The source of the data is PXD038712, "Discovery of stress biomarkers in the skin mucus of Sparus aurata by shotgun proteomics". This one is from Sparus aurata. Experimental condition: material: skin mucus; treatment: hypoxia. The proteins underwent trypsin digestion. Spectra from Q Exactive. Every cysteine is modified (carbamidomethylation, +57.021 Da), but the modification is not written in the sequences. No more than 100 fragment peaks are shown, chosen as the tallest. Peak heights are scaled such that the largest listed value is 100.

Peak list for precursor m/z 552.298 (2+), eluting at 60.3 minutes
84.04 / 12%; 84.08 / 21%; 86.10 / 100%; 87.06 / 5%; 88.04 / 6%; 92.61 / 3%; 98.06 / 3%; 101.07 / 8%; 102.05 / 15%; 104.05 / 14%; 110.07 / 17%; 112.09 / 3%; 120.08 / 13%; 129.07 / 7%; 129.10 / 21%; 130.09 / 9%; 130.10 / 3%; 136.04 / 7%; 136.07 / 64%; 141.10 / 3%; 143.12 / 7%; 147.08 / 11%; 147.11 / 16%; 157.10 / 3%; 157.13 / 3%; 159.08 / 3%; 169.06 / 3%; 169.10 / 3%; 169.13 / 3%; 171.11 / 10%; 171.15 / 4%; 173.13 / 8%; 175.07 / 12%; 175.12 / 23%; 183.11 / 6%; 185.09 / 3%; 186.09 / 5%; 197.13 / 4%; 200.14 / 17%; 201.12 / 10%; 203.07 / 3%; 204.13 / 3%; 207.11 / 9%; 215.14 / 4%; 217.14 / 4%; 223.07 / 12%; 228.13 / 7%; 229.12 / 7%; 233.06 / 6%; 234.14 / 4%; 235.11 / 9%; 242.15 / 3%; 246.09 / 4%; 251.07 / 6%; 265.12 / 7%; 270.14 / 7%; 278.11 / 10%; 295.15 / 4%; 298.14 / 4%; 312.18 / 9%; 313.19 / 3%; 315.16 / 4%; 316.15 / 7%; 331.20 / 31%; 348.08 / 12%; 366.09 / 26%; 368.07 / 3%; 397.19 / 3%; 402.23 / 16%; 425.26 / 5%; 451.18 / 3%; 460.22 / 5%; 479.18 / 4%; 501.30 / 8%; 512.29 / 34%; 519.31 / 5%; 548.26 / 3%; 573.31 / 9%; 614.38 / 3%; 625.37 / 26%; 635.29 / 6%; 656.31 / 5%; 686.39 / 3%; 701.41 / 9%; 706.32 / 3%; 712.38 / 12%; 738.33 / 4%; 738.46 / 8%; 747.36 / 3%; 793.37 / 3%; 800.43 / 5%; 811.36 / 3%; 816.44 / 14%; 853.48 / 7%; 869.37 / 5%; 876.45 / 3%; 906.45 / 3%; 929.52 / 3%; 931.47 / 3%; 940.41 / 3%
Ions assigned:
84.08  immonium K-NH3
86.10  immonium L/I
88.04  immonium D
129.10  y1-H2O
130.09  y1-NH3
147.08  a2
147.11  y1
175.07  b2
234.14  y2
242.15  y5-H2O(2+)
270.14  b3-H2O
298.14  SLD-H2O internal
313.19  y3-H2O
316.15  SLD internal
331.20  y3
402.23  y4
501.30  y5
614.38  y6
701.41  y7
816.44  y8
929.52  y9
Best match: SSLDSLVAPSK
Estimated probability: 0.99
Molecular formula: C47H82N12O18; Calculated mass: 1102.5870 Da; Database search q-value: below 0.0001; Source protein: N(6)-adenosine-methyltransferase non-catalytic subunit METTL14 (METTL14, A0A671X2D4); Neutral mass: 1102.581 Da; Order not shown by the fragments: none